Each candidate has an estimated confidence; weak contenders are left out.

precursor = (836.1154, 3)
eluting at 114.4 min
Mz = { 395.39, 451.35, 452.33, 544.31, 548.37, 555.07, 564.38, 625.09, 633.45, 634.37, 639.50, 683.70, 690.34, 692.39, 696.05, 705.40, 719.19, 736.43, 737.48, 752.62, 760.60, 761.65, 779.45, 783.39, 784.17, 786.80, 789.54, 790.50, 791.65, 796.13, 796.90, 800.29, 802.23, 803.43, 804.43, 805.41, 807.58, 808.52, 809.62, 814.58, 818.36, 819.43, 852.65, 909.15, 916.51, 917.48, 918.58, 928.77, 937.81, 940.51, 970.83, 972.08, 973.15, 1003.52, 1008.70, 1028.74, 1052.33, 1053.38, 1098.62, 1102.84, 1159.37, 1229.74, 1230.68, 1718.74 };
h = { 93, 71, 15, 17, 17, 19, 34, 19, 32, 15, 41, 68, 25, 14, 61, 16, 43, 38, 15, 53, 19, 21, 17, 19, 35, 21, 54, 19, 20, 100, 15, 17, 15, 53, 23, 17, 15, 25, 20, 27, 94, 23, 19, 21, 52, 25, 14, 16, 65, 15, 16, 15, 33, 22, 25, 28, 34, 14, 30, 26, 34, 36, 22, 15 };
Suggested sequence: [Acetyl]-M[Oxidation]ITSAAGIISLLDEDEPQLK[TMTpro], probability 0.99
Modifications: acetylation on the N-terminus, oxidation on M1 and a TMTpro tag on K20
Bonds covered: 17 of 19
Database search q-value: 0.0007
Protein: 26S proteasome non-ATPase regulatory subunit 1 (PSMD1, Q99460)
Location: 1-20
Species: Homo sapiens
Precursor neutral mass: 2505.324 Da
Order not fixed by the main ion series: D13-D15
Labelled peaks:
451.35  y1
564.38  y2
692.39  y3
789.54  y4
395.39  y4²⁺
918.58  y5
639.50  y8²⁺
696.05  y9²⁺
752.62  y10²⁺
796.13  y11²⁺
852.65  y12²⁺
909.15  y13²⁺
937.81  y14²⁺
973.15  y15²⁺
1008.70  y16²⁺
1052.33  y17²⁺
1102.84  y18²⁺
1159.37  y19²⁺
633.45  b6
690.34  b7
803.43  b8
916.51  b9
1003.52  b10
1229.74  b12
1028.74  b19²⁺
928.77  y14-H2O²⁺
544.31  b5-H2O
1098.62  b11-H2O
452.33  y1 isotope
634.37  b6 isotope
790.50  y4 isotope
804.43  b8 isotope
917.48  b9 isotope
1230.68  b12 isotope

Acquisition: The biological source of the sample is Homo sapiens. Recorded for this sample: material: retina (macular punch inferior to fovea); mixed in multiplex: post-mortem interval 12 h and 18 h, 7 donors; fraction: high pH fraction 22% acetonitrile. Proteolysis: trypsin. The instrument in this experiment was Orbitrap Eclipse; ions were fragmented by CID. Expect fragment mass errors of up to 0.5 m/z.